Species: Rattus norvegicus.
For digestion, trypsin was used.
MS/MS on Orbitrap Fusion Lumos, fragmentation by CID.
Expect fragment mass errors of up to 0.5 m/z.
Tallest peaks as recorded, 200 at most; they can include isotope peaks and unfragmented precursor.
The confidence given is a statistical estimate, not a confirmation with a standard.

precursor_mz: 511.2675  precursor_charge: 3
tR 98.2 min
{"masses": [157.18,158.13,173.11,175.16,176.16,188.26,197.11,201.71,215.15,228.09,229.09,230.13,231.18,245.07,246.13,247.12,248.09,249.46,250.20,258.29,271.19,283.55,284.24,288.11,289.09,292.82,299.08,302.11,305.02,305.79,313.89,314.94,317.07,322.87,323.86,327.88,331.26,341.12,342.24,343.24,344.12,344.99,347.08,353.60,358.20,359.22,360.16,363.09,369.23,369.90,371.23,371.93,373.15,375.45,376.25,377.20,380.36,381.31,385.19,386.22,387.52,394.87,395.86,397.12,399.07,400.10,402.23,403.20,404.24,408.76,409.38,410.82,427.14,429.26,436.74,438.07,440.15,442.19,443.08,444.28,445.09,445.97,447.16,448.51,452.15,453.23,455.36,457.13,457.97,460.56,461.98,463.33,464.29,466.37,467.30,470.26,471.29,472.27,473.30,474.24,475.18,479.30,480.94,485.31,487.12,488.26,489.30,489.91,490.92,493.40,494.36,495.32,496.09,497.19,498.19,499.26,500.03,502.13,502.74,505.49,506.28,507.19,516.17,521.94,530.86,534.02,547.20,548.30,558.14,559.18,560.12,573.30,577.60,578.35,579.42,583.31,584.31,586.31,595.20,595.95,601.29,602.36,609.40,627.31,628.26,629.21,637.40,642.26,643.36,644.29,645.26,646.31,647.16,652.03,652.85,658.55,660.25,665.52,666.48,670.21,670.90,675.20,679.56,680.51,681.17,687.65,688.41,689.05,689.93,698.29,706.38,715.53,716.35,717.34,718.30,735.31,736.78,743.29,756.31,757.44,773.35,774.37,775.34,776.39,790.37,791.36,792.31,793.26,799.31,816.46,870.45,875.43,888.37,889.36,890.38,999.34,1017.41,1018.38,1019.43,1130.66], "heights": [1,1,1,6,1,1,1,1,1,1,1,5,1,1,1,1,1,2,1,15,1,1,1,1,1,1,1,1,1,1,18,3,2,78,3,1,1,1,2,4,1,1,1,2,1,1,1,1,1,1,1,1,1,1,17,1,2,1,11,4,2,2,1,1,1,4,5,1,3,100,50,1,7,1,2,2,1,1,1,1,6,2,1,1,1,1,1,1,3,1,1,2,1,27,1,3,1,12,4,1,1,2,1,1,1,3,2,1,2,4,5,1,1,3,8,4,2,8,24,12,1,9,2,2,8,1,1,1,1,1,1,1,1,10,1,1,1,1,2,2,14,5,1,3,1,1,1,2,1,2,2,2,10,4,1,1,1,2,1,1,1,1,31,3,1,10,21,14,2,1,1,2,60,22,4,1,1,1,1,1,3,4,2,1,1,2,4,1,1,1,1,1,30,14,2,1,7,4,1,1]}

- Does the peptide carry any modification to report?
  Yes, as follows: a TMT 6/10/11-plex tag on the N-terminus.

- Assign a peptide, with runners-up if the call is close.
  (tmt)-LEEDGDELARR
Assignment confidence: confident

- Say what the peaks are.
  175.16 y1, 258.29 y4^2, 313.89 y5-H2O^2, 322.87 y5^2, 343.24 b1, 385.19 y3-NH3, 386.22 y3-NH3 iso1, 402.23 y3, 403.20 y3 iso1, 408.76 y7^2, 466.37 y8^2, 472.27 b2, 473.30 b2 iso1, 505.49 precursor-H2O^3, 530.86 y9^2, 601.29 b3 or b9^2, 644.29 y5, 679.56 b10^2, 688.41 a4, 716.35 b4, 717.34 b4 iso1, 773.35 b5, 888.37 b6, 889.36 b6 iso1, 1017.41 b7, 1018.38 b7 iso1

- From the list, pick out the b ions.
  b1, b2, b4, b5, b6, b7 and b10.

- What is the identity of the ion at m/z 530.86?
  The ion observed at m/z 530.86 is y9^2. It represents the last 9 residues (EDGDELARR), charge 2+.